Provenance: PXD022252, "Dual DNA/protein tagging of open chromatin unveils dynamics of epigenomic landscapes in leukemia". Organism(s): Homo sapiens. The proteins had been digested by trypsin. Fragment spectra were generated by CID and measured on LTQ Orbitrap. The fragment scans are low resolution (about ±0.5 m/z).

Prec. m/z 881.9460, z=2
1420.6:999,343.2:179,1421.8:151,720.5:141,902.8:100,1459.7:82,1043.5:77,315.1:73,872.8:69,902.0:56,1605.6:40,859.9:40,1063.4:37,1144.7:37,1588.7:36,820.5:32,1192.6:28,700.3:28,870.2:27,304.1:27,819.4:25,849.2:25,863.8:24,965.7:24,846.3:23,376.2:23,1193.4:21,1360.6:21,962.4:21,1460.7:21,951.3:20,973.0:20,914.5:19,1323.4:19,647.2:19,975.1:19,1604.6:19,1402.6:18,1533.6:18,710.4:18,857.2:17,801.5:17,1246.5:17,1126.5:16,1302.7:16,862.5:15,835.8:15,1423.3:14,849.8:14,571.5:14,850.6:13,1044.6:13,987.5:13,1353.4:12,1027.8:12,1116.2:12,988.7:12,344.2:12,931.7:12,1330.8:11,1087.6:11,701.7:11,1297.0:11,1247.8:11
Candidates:
  (+229.16)-IPMETLETWEER, 99%
Modified residues: a TMT 6/10/11-plex tag on the N-terminus; Formula: C75[13C]4H124N17[15N]O25S; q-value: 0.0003; Protein: R3H domain-containing protein 4 (R3HDM4, Q96D70); Residues whose order the peaks leave open: P2-M3, W9-E10
Interpreted peaks: y2 = 304.1; y5 = 720.5; y7 = 962.4; y8 = 1063.4; y9 = 1192.6; y11 = 1420.6; b1 = 343.2; b4 = 700.3; b6 = 914.5; b7 = 1043.5; b8 = 1144.7; b10 = 1459.7; b11 = 1588.7; a1 = 315.1; precursor-H2O 2+ = 872.8; b7 isotope = 1044.6; y9 isotope = 1193.4; b10 isotope = 1460.7